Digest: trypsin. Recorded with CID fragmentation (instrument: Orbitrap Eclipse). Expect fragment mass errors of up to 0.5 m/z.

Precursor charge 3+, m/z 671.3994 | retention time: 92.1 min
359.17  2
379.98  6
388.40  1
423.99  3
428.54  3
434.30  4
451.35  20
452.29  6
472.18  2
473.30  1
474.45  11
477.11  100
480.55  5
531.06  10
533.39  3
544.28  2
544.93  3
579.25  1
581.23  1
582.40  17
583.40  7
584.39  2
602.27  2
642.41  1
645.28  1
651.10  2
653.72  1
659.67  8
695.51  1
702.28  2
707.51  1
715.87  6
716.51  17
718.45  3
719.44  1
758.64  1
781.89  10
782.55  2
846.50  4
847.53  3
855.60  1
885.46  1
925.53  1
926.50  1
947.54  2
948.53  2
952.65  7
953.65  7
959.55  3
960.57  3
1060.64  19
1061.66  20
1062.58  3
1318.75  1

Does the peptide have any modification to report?
Yes, it has a TMTpro tag on the N-terminus and a TMTpro tag on K15.

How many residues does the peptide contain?
The peptide has 15 residues.

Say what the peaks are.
{"379.98": "y4^2", "428.54": "y5^2", "434.30": "y1-NH3", "451.35": "y1", "452.29": "y1+i", "474.45": "b8^2", "477.11": "y6^2", "531.06": "b9^2", "533.39": "y7^2", "715.87": "b13-H2O^2", "781.89": "b14^2", "947.54": "b8", "952.65": "y6", "1060.64": "b9"}

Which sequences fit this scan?
(tmtpro)-SGPVMGGGLPPPPIK(tmtpro) (0.99)

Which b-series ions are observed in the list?
b8, b9 and b14.

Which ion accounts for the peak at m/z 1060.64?
The ion at m/z 1060.64 is b9, corresponding to the first 9 residues (SGPVMGGGL), charge 1+.